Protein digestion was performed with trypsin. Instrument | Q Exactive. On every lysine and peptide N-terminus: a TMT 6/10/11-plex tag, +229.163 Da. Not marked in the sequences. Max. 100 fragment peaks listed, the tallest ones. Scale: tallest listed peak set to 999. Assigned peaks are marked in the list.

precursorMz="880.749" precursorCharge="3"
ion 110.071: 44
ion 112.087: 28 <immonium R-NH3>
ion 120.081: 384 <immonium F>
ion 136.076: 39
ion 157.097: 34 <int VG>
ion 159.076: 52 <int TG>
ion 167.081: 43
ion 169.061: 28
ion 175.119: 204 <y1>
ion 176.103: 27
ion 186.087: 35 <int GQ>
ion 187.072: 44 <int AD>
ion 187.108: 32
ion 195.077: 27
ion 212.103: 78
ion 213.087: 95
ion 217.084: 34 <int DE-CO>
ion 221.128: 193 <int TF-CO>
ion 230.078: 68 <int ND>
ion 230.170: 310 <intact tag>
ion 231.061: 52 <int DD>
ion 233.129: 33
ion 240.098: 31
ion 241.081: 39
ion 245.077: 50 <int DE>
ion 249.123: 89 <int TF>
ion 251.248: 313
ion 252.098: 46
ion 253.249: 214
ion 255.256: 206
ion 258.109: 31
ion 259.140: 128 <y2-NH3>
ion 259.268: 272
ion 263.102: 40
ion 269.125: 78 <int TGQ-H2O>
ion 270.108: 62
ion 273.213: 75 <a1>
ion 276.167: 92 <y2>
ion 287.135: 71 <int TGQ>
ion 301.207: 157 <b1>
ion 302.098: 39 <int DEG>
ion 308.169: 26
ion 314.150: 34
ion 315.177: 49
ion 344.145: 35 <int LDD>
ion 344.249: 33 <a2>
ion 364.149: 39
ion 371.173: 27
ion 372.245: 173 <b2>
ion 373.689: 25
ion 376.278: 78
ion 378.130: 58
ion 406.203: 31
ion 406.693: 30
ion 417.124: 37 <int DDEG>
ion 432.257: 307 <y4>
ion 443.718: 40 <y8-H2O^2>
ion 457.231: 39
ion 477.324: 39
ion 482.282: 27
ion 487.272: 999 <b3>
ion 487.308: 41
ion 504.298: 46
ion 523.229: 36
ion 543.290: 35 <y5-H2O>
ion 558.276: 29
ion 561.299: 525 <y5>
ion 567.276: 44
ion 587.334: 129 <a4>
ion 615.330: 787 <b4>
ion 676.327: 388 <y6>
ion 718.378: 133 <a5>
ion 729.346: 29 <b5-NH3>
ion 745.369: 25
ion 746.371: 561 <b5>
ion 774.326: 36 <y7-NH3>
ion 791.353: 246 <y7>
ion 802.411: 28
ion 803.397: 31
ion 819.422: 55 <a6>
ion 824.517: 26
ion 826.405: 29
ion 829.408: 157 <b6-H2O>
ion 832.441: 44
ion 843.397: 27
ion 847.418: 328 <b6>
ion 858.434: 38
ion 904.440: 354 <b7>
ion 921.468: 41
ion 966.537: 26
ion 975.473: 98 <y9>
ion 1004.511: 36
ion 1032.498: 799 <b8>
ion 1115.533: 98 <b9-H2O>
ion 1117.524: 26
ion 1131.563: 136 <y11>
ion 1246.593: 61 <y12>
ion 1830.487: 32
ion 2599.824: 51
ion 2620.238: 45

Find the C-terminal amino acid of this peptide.
Arginine, R.

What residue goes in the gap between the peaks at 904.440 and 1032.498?
For a gap of 128.058, the match is glutamine (Q), with residue mass 128.059.

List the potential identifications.
1. AADQMTGQTFNDVGALDDEGVTR, secure

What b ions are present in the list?
b1, b2, b3, b4, b5, b6, b7 and b8.

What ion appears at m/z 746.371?
m/z 746.371 = b5; the first 5 residues (AADQM), charge 1+.